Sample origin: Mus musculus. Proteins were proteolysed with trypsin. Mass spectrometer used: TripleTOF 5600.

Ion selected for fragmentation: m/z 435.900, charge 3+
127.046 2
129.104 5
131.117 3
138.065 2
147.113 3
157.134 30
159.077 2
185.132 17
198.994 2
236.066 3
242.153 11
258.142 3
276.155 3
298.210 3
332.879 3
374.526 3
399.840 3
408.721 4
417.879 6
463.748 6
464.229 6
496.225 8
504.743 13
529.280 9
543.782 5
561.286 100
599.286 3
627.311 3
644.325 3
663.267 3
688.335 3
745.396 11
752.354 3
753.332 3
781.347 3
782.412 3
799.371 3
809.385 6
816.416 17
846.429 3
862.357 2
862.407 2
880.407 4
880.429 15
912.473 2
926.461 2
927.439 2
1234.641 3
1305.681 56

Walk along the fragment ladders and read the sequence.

The neutral mass calculated from the precursor m/z 435.900 and charge 3+ is 1304.678 Da.

y ladder as read from the C-terminus, with water plus a proton (19.018) as the base:
y1 147.113: +128.095 = K
y2 276.155: +129.042 = E
y ion 809.385: +533.230 = a gap, left open
y ion 880.429: +71.044 = A
y ion 1234.641: +354.212 = a gap, left open
Gap between the last y ion and the whole peptide (MH+): 71.04 = A

b series | from N-terminus | start H+ (1.007):
b2 185.132: +184.125 = a gap that could be A + L/I
b3 298.210: +113.078 = L/I
b ion 745.396: +447.186 = a gap, left open

Joining the ladders at b 185.132 and y 1234.641: 113.08 = L/I
Joining the ladders at b 298.210 and y 880.429: 128.05 = Q
Joining the ladders at b 745.396 and y 809.385: 248.09 = a gap that could be M(+15.99) + T
Joining the ladders at b 745.396 and y 276.155: 285.14 = a gap that could be E + R, or V + W

Putting the steps together: ALLQA<gap 248.09><gap 285.14>EK. This is not a full sequence. I and L are not distinguished.

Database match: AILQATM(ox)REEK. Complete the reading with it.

Gap 248.09 -> TM(ox) (248.083)
Gap 285.14 -> RE (285.144)
Its calculated mass is 1304.676 Da, and the precursor gives 1304.678.

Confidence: high, 99%
Annotation: 147.113 is y1, 276.155 is y2, 809.385 is y6, 880.429 is y7, 504.743 is y8++, 561.286 is y9++, 374.526 is y9+++, 1234.641 is y10, 185.132 is b2, 298.210 is b3, 745.396 is b7, 129.104 is y1-H2O, 258.142 is y2-H2O, 862.407 is y7-H2O, 496.225 is y8-NH3++, 157.134 is a2, 1305.681 is parent